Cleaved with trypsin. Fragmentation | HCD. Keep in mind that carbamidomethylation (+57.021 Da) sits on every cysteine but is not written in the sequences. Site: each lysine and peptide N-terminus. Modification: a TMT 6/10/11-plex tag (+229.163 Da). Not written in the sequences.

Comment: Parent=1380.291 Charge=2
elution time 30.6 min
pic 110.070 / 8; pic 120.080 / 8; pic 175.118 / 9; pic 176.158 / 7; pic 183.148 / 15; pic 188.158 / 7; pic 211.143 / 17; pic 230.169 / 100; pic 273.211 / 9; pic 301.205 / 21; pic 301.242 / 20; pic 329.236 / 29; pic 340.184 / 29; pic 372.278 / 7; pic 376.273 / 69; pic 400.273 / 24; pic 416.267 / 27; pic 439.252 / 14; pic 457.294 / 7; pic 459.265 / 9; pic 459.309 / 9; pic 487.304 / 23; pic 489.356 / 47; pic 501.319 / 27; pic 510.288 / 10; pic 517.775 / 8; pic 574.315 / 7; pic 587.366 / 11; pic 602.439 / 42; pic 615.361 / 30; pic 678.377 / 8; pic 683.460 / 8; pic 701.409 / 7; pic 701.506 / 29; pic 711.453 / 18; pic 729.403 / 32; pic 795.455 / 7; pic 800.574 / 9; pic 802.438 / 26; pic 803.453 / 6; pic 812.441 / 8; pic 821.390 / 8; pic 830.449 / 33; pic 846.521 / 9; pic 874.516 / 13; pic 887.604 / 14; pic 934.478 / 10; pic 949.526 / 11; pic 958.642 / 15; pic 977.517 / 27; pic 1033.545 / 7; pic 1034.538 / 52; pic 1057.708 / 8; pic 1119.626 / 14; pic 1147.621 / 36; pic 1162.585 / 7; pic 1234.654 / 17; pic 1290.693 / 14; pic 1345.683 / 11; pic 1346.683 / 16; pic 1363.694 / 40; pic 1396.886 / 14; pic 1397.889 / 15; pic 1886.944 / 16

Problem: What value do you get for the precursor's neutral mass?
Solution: 2758.567 Da, calculated as (m/z − 1.00728) × 2.

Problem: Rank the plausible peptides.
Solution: VSAQNTFGISEPLEVASVVIIK (99%)

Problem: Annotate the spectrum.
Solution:
  120.080 imm F
  183.148 internal PL-CO
  211.143 internal PL
  230.169 whole tag
  301.242 a1
  329.236 b1
  340.184 internal EPL
  376.273 y1
  416.267 b2
  439.252 internal PLEV
  459.309 a3
  487.304 b3
  489.356 y2
  510.288 internal PLEVA
  587.366 a4
  602.439 y3
  615.361 b4
  701.409 a5
  701.506 y4
  729.403 b5
  800.574 y5
  812.441 b6-H2O
  830.449 b6
  887.604 y6
  949.526 a7
  958.642 y7
  977.517 b7
  1034.538 b8
  1057.708 y8
  1119.626 a9
  1147.621 b9
  1234.654 b10
  1345.683 b11-H2O
  1346.683 b11-H2O isotope
  1363.694 b11
  1396.886 y11
  1397.889 y11 isotope

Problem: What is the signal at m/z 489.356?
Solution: You are looking at y2 at m/z 489.356, which corresponds to the last 2 residues (IK), charge 1+.

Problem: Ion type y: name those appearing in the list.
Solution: y1, y2, y3, y4, y5, y6, y7, y8 and y11.